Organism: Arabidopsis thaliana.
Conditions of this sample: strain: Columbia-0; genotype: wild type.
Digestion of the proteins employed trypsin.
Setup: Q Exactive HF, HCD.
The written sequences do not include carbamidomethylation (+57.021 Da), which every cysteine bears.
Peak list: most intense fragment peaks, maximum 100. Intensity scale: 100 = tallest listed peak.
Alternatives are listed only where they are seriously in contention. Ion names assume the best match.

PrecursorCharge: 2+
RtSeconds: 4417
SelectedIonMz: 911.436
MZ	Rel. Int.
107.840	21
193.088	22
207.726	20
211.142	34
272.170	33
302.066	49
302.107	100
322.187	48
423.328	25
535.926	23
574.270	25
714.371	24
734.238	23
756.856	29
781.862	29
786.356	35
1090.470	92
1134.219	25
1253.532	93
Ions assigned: 211.142 = internal PL, 322.187 = y2, 574.270 = y4, 1090.470 = y9, 1253.532 = y10
Top candidate: TGTPLVYGGWTDHDFR
Estimated confidence: 0.45
Alternative assignments: TGTPLVYGGW(kyn)PDHDFR (prob. 0.40)
The evidence is split between these peptides.
Observed mass: 1820.857 Da